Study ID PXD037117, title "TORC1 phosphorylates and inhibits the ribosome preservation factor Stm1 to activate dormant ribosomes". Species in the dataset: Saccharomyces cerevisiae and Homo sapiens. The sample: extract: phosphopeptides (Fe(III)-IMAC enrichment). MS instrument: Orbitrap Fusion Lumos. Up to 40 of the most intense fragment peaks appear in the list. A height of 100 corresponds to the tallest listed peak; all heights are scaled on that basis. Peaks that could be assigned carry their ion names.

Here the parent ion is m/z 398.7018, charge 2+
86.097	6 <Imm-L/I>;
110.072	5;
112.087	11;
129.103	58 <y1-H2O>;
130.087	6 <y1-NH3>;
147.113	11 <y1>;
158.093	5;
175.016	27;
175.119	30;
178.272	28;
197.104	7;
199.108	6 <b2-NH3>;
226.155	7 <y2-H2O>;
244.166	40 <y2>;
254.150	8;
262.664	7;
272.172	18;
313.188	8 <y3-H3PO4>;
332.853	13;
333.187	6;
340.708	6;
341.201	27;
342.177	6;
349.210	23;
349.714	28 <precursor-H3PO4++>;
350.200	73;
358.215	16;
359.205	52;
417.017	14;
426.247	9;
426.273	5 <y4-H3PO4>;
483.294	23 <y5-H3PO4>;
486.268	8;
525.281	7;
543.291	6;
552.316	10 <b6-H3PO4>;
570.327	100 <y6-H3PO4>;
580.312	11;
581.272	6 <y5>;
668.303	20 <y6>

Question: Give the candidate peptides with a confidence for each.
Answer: {"KSGIS[Phospho]PK": "99%"}